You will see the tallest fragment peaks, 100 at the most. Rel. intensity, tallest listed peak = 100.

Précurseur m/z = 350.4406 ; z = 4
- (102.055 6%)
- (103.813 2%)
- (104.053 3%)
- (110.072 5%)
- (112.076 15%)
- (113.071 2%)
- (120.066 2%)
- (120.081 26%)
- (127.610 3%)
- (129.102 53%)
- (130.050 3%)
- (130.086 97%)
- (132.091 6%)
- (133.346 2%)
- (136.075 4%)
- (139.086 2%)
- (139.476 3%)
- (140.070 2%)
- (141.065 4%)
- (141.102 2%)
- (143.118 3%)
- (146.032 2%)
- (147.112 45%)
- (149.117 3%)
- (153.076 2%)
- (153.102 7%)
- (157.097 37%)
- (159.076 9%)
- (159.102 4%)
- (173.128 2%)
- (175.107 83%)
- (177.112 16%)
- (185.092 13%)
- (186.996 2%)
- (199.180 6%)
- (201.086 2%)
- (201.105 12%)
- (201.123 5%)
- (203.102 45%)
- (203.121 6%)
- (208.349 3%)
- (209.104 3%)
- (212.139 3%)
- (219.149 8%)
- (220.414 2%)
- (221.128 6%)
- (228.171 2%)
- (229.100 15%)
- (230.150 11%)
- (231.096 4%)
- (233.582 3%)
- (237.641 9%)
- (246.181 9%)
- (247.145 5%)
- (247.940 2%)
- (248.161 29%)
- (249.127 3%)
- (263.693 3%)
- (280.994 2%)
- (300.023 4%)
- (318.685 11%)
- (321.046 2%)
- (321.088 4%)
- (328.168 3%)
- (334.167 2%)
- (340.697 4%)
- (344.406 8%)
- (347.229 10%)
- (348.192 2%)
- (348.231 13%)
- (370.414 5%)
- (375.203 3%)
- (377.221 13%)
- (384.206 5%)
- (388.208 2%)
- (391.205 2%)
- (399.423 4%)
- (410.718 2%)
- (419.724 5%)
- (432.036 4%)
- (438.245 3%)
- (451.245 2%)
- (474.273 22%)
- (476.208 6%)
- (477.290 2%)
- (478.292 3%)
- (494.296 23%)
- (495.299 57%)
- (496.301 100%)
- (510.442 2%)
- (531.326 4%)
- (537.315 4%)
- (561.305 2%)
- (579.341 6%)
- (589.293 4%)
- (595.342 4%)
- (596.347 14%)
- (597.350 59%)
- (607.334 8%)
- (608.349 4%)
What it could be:
#1 TKHAVTEASPMVK [firm, 99%]
PTMs: none
Calculated mass: 1397.7337 Da
Precursor mass error: -0.3 ppm
Matched intensity: 27%
Bonds covered: 9 of 12
Protein: Small ribosomal subunit protein bS6 (rpsF, P0A4D1)
Residues: 92-104
Neutral mass: 1397.733 Da
Stretches of unproven order: T1-K2, H3-A4, T6-E7
Peak annotations:
147.112,y1 +K
246.181,y2 +V
377.221,y3 +M
474.273,y4 +P
237.641,y4^2
561.305,y5 +S
230.150,b2 +TK
438.245,b4 +HA
537.315,b5 +V
384.206,b7^2 +TE
419.724,b8^2 +A
129.102,y1-18
130.086,y1-17
228.171,y2-18
212.139,b2-18
375.203,b7-18^2
410.718,b8-18^2
328.168,internal PMV
102.055,imm E
104.053,imm M
110.072,imm H

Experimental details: Experimental condition: material: cell-free expression reaction (PURE system); time: 16 h at 37 °C; extract: tryptic digest. Protein digestion was performed with trypsin. Measured on Q Exactive.